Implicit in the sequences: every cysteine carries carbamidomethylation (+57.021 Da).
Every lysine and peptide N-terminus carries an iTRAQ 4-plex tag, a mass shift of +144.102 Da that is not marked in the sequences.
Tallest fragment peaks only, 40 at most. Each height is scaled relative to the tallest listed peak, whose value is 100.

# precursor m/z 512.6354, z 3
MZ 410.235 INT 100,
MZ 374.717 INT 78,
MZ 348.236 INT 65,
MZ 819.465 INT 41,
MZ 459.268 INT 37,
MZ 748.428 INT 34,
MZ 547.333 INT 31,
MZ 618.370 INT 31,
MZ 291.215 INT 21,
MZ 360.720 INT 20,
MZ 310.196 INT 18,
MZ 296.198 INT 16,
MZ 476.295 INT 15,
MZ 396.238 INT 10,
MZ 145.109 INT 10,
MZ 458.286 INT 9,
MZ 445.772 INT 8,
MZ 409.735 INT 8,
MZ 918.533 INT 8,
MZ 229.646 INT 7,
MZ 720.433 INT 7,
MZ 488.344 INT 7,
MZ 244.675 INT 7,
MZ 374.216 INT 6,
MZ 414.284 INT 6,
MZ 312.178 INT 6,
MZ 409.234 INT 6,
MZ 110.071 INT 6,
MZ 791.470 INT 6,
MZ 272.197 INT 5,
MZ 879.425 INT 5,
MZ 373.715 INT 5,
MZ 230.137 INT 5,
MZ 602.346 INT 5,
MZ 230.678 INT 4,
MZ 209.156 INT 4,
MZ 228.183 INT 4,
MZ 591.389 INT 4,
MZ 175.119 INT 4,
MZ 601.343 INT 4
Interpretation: KAMEAVAAQGK - confident, 99%
Modifications: only the fixed ones
Formula: C58[13C]9H118N17[15N]3O18S
Theoretical neutral mass: 1534.8867 Da
Matched intensity: 75%
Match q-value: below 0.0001
Neutral mass: 1534.884 Da
Identified fragments: 145.11 is cleaved tag; 209.16 is b1++; 230.14 is y3-NH3++; 244.68 is b2++; 291.22 is y1+; 310.20 is b3++; 348.24 is y2+; 374.72 is b4++; 410.24 is b5++; 458.29 is y3-H2O+; 476.30 is y3+; 488.34 is b2+; 547.33 is y4+; 591.39 is a3+; 601.34 is y5-NH3+; 618.37 is y5+; 720.43 is a4+; 748.43 is b4+; 791.47 is a5+; 819.47 is b5+; 918.53 is b6+

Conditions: Sample organism: Mus musculus. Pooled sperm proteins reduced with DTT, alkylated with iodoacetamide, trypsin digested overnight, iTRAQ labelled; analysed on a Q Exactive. Proteins were cut into peptides with trypsin. Acquisition instrument: Q Exactive.